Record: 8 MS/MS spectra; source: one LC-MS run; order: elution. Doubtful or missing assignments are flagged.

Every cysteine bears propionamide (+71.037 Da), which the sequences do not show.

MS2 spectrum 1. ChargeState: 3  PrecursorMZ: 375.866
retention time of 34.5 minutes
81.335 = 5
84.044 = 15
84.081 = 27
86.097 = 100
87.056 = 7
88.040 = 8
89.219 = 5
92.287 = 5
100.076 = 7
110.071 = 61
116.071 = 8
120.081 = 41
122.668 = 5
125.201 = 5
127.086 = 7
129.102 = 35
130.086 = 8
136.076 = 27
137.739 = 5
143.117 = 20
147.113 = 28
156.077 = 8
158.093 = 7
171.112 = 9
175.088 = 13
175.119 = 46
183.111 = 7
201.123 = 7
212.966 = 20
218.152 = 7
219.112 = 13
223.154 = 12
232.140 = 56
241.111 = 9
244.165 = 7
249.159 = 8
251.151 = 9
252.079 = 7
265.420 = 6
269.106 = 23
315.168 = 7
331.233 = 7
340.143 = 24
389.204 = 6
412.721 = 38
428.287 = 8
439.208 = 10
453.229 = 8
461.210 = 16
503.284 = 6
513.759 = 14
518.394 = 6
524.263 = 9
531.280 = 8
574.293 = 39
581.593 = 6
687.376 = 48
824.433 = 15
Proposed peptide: VAMHILNN[Deamidated]GR [95%]
Elemental formula: C47H80N16O14S
Calculated monoisotopic mass: 1124.5761 Da
Bond coverage: 8 of 9
Protein: Very long-chain specific acyl-CoA dehydrogenase, mitochondrial (ACADVL, P48818)
Residues: 332-341
Peak assignments:
81.335 = 5 unassigned
84.044 = 15 unassigned
84.081 = 27 unassigned
86.097 = 100 immonium L/I
87.056 = 7 immonium N
88.040 = 8 unassigned
89.219 = 5 unassigned
92.287 = 5 unassigned
100.076 = 7 unassigned
110.071 = 61 immonium H
116.071 = 8 unassigned
120.081 = 41 unassigned
122.668 = 5 unassigned
125.201 = 5 unassigned
127.086 = 7 unassigned
129.102 = 35 unassigned
130.086 = 8 unassigned
136.076 = 27 unassigned
137.739 = 5 unassigned
143.117 = 20 a2
147.113 = 28 unassigned
156.077 = 8 unassigned
158.093 = 7 y1-NH3
171.112 = 9 b2
175.088 = 13 unassigned
175.119 = 46 y1
183.111 = 7 unassigned
201.123 = 7 unassigned
212.966 = 20 unassigned
218.152 = 7 unassigned
219.112 = 13 unassigned
223.154 = 12 internal-HI-CO
232.140 = 56 y2
241.111 = 9 internal-MH-CO
244.165 = 7 unassigned
249.159 = 8 unassigned
251.151 = 9 internal-HI
252.079 = 7 unassigned
265.420 = 6 unassigned
269.106 = 23 internal-MH
315.168 = 7 unassigned
331.233 = 7 unassigned
340.143 = 24 internal-AMH
389.204 = 6 unassigned
412.721 = 38 y7 2+
428.287 = 8 unassigned
439.208 = 10 b4
453.229 = 8 internal-AMHI
461.210 = 16 y4
503.284 = 6 unassigned
513.759 = 14 y9 2+
518.394 = 6 unassigned
524.263 = 9 unassigned
531.280 = 8 unassigned
574.293 = 39 y5
581.593 = 6 unassigned
687.376 = 48 y6
824.433 = 15 y7

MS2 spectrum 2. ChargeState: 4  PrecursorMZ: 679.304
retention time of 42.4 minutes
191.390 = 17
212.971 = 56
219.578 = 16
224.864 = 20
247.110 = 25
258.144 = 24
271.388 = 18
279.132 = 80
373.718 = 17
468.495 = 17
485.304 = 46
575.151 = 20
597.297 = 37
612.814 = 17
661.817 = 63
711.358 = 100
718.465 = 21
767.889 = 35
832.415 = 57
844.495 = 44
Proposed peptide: EGEDQTQDM[Oxidation]ELVETRPSGDGTFQK via the M+1 peak [60%]; or something else [40%]
Peak assignments:
191.390 = 17 unassigned
212.971 = 56 unassigned
219.578 = 16 unassigned
224.864 = 20 unassigned
247.110 = 25 unassigned
258.144 = 24 y2-NH3
271.388 = 18 unassigned
279.132 = 80 unassigned
373.718 = 17 unassigned
468.495 = 17 unassigned
485.304 = 46 unassigned
575.151 = 20 unassigned
597.297 = 37 y11 2+
612.814 = 17 unassigned
661.817 = 63 y12 2+
711.358 = 100 y13 2+
718.465 = 21 unassigned
767.889 = 35 y14 2+
832.415 = 57 y15 2+
844.495 = 44 unassigned

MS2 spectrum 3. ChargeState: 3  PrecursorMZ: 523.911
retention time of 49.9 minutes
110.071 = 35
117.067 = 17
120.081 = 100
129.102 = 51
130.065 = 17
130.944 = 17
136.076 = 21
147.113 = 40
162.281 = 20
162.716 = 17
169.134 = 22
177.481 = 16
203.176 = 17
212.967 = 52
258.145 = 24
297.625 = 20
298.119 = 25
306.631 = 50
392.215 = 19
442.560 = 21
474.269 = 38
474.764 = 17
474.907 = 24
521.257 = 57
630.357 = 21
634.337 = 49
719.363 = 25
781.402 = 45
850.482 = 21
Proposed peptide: QWNNCAFLESSAK via the M+1 peak [90%]
Elemental formula: C68H101N19O22S
Calculated monoisotopic mass: 1567.7089 Da
Bond coverage: 5 of 12
Peak assignments:
110.071 = 35 unassigned
117.067 = 17 unassigned
120.081 = 100 immonium F
129.102 = 51 y1-H2O
130.065 = 17 unassigned
130.944 = 17 unassigned
136.076 = 21 unassigned
147.113 = 40 y1
162.281 = 20 unassigned
162.716 = 17 unassigned
169.134 = 22 unassigned
177.481 = 16 unassigned
203.176 = 17 unassigned
212.967 = 52 unassigned
258.145 = 24 unassigned
297.625 = 20 unassigned
298.119 = 25 b2-NH3
306.631 = 50 unassigned
392.215 = 19 y4
442.560 = 21 unassigned
474.269 = 38 unassigned
474.764 = 17 unassigned
474.907 = 24 unassigned
521.257 = 57 y5
630.357 = 21 unassigned
634.337 = 49 y6
719.363 = 25 unassigned
781.402 = 45 y7
850.482 = 21 unassigned

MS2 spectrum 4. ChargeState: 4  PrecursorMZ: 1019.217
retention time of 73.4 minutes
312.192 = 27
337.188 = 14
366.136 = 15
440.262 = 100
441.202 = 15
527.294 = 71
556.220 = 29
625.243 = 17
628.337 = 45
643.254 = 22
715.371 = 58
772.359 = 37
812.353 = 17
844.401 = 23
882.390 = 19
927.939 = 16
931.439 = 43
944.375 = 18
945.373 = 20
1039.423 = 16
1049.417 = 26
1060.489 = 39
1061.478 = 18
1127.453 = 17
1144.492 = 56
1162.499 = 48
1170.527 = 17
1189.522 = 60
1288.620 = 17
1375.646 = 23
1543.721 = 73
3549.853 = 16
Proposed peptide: ETGSECGNLSLPDVEDSPAASSPLTPASVEESESTSPAPR via the M+2 peak [90%]
Elemental formula: C167H267N45O71S
Calculated monoisotopic mass: 4070.8386 Da
Bond coverage: 14 of 39
Protein: Lipopolysaccharide-responsive and beige-like anchor protein (LRBA, A0A3Q1MGD3)
Residues: 1564-1603
Peak assignments:
312.192 = 27 internal-PLT
337.188 = 14 unassigned
366.136 = 15 unassigned
440.262 = 100 y4
441.202 = 15 unassigned
527.294 = 71 y5
556.220 = 29 internal-PDVED
625.243 = 17 unassigned
628.337 = 45 y6
643.254 = 22 internal-PDVEDS
715.371 = 58 y7
772.359 = 37 y15 2+
812.353 = 17 unassigned
844.401 = 23 y8
882.390 = 19 unassigned
927.939 = 16 y18 2+
931.439 = 43 y9
944.375 = 18 b9-H2O
945.373 = 20 b9-NH3
1039.423 = 16 unassigned
1049.417 = 26 b10
1060.489 = 39 y10
1061.478 = 18 unassigned
1127.453 = 17 unassigned
1144.492 = 56 b11-H2O
1162.499 = 48 b11
1170.527 = 17 unassigned
1189.522 = 60 y11
1288.620 = 17 y12
1375.646 = 23 y13
1543.721 = 73 y15
3549.853 = 16 unassigned

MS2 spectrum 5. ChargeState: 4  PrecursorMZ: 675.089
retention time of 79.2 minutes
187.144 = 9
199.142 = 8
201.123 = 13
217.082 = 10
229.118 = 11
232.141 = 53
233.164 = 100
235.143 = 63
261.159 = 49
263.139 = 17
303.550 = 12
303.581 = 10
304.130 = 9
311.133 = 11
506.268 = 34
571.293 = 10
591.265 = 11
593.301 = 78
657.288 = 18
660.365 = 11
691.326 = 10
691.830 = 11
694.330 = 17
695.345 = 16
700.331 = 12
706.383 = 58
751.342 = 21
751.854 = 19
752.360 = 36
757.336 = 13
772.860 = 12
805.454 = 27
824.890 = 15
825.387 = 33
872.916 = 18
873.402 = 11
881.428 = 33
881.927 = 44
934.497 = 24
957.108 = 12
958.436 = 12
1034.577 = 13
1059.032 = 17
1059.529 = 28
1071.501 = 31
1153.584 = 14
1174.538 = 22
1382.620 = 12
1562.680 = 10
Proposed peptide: TDGSFVVHDIPSGSYVVEVISPAYR via the M+3 peak [90%]
Elemental formula: C122H184N30O39
Calculated monoisotopic mass: 2693.3337 Da
Bond coverage: 9 of 24
Protein: Endoplasmic reticulum membrane protein complex subunit 7 (EMC7, A5PJA8)
Residues: 79-103
Peak assignments:
187.144 = 9 unassigned
199.142 = 8 unassigned
201.123 = 13 unassigned
217.082 = 10 b2
229.118 = 11 unassigned
232.141 = 53 unassigned
233.164 = 100 unassigned
235.143 = 63 unassigned
261.159 = 49 unassigned
263.139 = 17 unassigned
303.550 = 12 unassigned
303.581 = 10 unassigned
304.130 = 9 unassigned
311.133 = 11 unassigned
506.268 = 34 y4
571.293 = 10 unassigned
591.265 = 11 unassigned
593.301 = 78 y5
657.288 = 18 unassigned
660.365 = 11 unassigned
691.326 = 10 b14-H2O 2+
691.830 = 11 b14-H2O 2+ isotope
694.330 = 17 unassigned
695.345 = 16 unassigned
700.331 = 12 b14 2+
706.383 = 58 y6
751.342 = 21 unassigned
751.854 = 19 unassigned
752.360 = 36 unassigned
757.336 = 13 unassigned
772.860 = 12 b15-H2O 2+
805.454 = 27 y7
824.890 = 15 unassigned
825.387 = 33 b8-H2O
872.916 = 18 unassigned
873.402 = 11 unassigned
881.428 = 33 unassigned
881.927 = 44 unassigned
934.497 = 24 y8
957.108 = 12 unassigned
958.436 = 12 b9
1034.577 = 13 unassigned
1059.032 = 17 unassigned
1059.529 = 28 unassigned
1071.501 = 31 b10
1153.584 = 14 unassigned
1174.538 = 22 unassigned
1382.620 = 12 unassigned
1562.680 = 10 unassigned

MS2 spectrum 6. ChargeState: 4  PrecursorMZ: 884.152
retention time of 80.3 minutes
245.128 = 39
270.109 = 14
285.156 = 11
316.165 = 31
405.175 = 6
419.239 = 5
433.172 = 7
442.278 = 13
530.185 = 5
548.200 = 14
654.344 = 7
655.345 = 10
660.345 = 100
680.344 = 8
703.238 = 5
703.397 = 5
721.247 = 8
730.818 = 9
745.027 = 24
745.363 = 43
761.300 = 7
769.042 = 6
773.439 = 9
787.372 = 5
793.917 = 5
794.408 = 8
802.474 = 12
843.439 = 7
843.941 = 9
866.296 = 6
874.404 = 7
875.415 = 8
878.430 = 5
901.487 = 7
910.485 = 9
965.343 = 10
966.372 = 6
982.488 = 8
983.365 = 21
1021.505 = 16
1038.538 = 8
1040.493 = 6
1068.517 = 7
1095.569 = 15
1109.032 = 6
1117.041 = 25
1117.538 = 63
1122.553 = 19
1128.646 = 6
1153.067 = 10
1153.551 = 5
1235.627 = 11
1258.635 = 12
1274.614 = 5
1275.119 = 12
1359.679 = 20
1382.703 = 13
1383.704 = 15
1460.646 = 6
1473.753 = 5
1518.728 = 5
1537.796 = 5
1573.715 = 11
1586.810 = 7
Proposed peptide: DGSCSAEYVPFAPGDYDVNITYGGAHIPGSPFR via the M+3 peak [85%]; or DGSCSAEYVPFAPGDYDVN[Deamidated]ITYGGAHIPGSPFR via the M+2 peak [5%]
The extra dalton could be deamidation or an isotope peak.
Elemental formula: C158H224N40O51S
Calculated monoisotopic mass: 3529.5885 Da
Bond coverage: 15 of 32
Protein: Filamin B (FLNB, E1BKX7)
Residues: 1380-1412
Peak assignments (first sequence):
245.128 = 39 y4-NH3 2+
270.109 = 14 internal-PGD
285.156 = 11 unassigned
316.165 = 31 internal-PFA
405.175 = 6 unassigned
419.239 = 5 y3
433.172 = 7 internal-PGDY
442.278 = 13 unassigned
530.185 = 5 unassigned
548.200 = 14 internal-PGDYD
654.344 = 7 unassigned
655.345 = 10 unassigned
660.345 = 100 y6
680.344 = 8 y13 2+
703.238 = 5 b7-H2O
703.397 = 5 unassigned
721.247 = 8 b7
730.818 = 9 unassigned
745.027 = 24 y21 3+
745.363 = 43 y21 3+ isotope
761.300 = 7 unassigned
769.042 = 6 unassigned
773.439 = 9 y7
787.372 = 5 unassigned
793.917 = 5 unassigned
794.408 = 8 unassigned
802.474 = 12 unassigned
843.439 = 7 y16 2+
843.941 = 9 y16 2+ isotope
866.296 = 6 b8-H2O
874.404 = 7 unassigned
875.415 = 8 unassigned
878.430 = 5 unassigned
901.487 = 7 unassigned
910.485 = 9 y8
965.343 = 10 unassigned
966.372 = 6 unassigned
982.488 = 8 y18 2+
983.365 = 21 unassigned
1021.505 = 16 unassigned
1038.538 = 8 y10
1040.493 = 6 unassigned
1068.517 = 7 y20 2+
1095.569 = 15 y11
1109.032 = 6 unassigned
1117.041 = 25 y21 2+
1117.538 = 63 y21 2+ isotope
1122.553 = 19 unassigned
1128.646 = 6 unassigned
1153.067 = 10 unassigned
1153.551 = 5 unassigned
1235.627 = 11 unassigned
1258.635 = 12 y12
1274.614 = 5 y24 2+
1275.119 = 12 y24 2+ isotope
1359.679 = 20 y13
1382.703 = 13 unassigned
1383.704 = 15 unassigned
1460.646 = 6 unassigned
1473.753 = 5 unassigned
1518.728 = 5 unassigned
1537.796 = 5 unassigned
1573.715 = 11 unassigned
1586.810 = 7 y15

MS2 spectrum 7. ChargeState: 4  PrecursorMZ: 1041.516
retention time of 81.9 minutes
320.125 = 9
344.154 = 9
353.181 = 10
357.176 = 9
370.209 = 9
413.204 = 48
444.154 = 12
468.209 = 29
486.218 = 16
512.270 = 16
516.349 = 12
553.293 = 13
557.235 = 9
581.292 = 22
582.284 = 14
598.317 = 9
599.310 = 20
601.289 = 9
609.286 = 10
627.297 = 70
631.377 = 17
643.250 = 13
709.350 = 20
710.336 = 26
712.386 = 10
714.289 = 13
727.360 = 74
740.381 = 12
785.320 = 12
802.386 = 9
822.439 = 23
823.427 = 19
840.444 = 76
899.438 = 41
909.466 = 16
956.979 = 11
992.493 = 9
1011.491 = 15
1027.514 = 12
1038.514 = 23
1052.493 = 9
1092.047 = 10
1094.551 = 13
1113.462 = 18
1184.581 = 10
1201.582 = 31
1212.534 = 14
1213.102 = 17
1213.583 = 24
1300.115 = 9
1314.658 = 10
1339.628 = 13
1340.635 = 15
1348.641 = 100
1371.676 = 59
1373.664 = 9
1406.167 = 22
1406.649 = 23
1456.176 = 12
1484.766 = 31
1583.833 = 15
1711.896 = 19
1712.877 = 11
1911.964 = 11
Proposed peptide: QIQDLEIPSVEVDPCGDAQAAAEGAVLGLYEYDDLKQK via the M+1 peak [98%]
Elemental formula: C181H285N45O65S
Calculated monoisotopic mass: 4161.0100 Da
Bond coverage: 21 of 37
Protein: Cytosol aminopeptidase (LAP3, P00727)
Residues: 131-168
Peak assignments:
320.125 = 9 unassigned
344.154 = 9 unassigned
353.181 = 10 b3-NH3
357.176 = 9 internal-IQD
370.209 = 9 b3
413.204 = 48 internal-PSVE
444.154 = 12 internal-DPCG
468.209 = 29 b4-NH3
486.218 = 16 internal-QDLE
512.270 = 16 internal-PSVEV
516.349 = 12 y4
553.293 = 13 unassigned
557.235 = 9 unassigned
581.292 = 22 b5-NH3
582.284 = 14 unassigned
598.317 = 9 b5
599.310 = 20 unassigned
601.289 = 9 y9 2+
609.286 = 10 unassigned
627.297 = 70 internal-PSVEVD
631.377 = 17 y5
643.250 = 13 internal-PCGDAQ
709.350 = 20 b6-H2O
710.336 = 26 b6-NH3
712.386 = 10 unassigned
714.289 = 13 unassigned
727.360 = 74 b6
740.381 = 12 unassigned
785.320 = 12 unassigned
802.386 = 9 unassigned
822.439 = 23 b7-H2O
823.427 = 19 b7-NH3
840.444 = 76 b7
899.438 = 41 y25 3+
909.466 = 16 y7
956.979 = 11 unassigned
992.493 = 9 unassigned
1011.491 = 15 unassigned
1027.514 = 12 y19 2+
1038.514 = 23 y8
1052.493 = 9 unassigned
1092.047 = 10 unassigned
1094.551 = 13 unassigned
1113.462 = 18 unassigned
1184.581 = 10 y22 2+
1201.582 = 31 y9
1212.534 = 14 unassigned
1213.102 = 17 y23 2+
1213.583 = 24 unassigned
1300.115 = 9 y24 2+
1314.658 = 10 y10
1339.628 = 13 y25-H2O 2+
1340.635 = 15 unassigned
1348.641 = 100 y25 2+
1371.676 = 59 y11
1373.664 = 9 unassigned
1406.167 = 22 y26 2+
1406.649 = 23 unassigned
1456.176 = 12 unassigned
1484.766 = 31 y12
1583.833 = 15 y13
1711.896 = 19 y15
1712.877 = 11 unassigned
1911.964 = 11 y17

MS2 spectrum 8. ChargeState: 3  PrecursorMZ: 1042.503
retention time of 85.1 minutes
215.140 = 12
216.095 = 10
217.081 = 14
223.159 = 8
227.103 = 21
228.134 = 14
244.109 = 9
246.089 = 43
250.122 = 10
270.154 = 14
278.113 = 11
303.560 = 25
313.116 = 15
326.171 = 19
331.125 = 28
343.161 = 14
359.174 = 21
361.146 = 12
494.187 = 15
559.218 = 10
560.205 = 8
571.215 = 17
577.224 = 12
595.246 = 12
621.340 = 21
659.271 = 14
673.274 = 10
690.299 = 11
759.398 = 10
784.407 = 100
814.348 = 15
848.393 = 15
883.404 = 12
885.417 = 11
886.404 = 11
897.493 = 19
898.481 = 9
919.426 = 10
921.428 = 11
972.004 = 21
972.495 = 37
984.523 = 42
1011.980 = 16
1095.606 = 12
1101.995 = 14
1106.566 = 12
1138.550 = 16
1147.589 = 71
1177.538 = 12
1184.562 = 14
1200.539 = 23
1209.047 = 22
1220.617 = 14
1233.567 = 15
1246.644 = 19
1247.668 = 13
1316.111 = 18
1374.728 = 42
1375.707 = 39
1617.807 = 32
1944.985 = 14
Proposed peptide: MNLNDFISMDPEVGWGAVYSLPEFVHR via the M+2 peak [90%]
Elemental formula: C142H207N35O41S2
Calculated monoisotopic mass: 3122.4630 Da
Bond coverage: 11 of 26
Protein: Protein N-terminal glutamine amidohydrolase (NTAQ1, Q3T0D3)
Residues: 175-201
Peak assignments:
215.140 = 12 unassigned
216.095 = 10 unassigned
217.081 = 14 unassigned
223.159 = 8 unassigned
227.103 = 21 unassigned
228.134 = 14 internal-GAV
244.109 = 9 unassigned
246.089 = 43 b2
250.122 = 10 unassigned
270.154 = 14 unassigned
278.113 = 11 unassigned
303.560 = 25 unassigned
313.116 = 15 unassigned
326.171 = 19 internal-PEV
331.125 = 28 unassigned
343.161 = 14 internal-LND
359.174 = 21 b3
361.146 = 12 unassigned
494.187 = 15 unassigned
559.218 = 10 unassigned
560.205 = 8 unassigned
571.215 = 17 b5-NH3
577.224 = 12 unassigned
595.246 = 12 unassigned
621.340 = 21 unassigned
659.271 = 14 unassigned
673.274 = 10 unassigned
690.299 = 11 unassigned
759.398 = 10 unassigned
784.407 = 100 y6
814.348 = 15 unassigned
848.393 = 15 b7
883.404 = 12 unassigned
885.417 = 11 unassigned
886.404 = 11 unassigned
897.493 = 19 y7
898.481 = 9 unassigned
919.426 = 10 unassigned
921.428 = 11 unassigned
972.004 = 21 y17 2+
972.495 = 37 unassigned
984.523 = 42 y8
1011.980 = 16 unassigned
1095.606 = 12 unassigned
1101.995 = 14 unassigned
1106.566 = 12 unassigned
1138.550 = 16 y20 2+
1147.589 = 71 y9
1177.538 = 12 unassigned
1184.562 = 14 unassigned
1200.539 = 23 unassigned
1209.047 = 22 unassigned
1220.617 = 14 unassigned
1233.567 = 15 unassigned
1246.644 = 19 y10
1247.668 = 13 unassigned
1316.111 = 18 unassigned
1374.728 = 42 y12
1375.707 = 39 unassigned
1617.807 = 32 y14
1944.985 = 14 unassigned

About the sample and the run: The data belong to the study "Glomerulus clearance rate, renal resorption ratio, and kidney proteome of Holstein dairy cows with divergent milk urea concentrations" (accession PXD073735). Organism(s): Bos taurus. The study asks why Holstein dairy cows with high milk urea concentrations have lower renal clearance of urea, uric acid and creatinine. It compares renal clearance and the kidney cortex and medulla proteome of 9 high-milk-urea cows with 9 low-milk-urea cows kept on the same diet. Experimental condition: strain: German Holstein; material: kidney cortex and medulla; medium: total mixed ration, 15% crude protein. Protein cleavage by trypsin. Spectrometer: Q Exactive HF.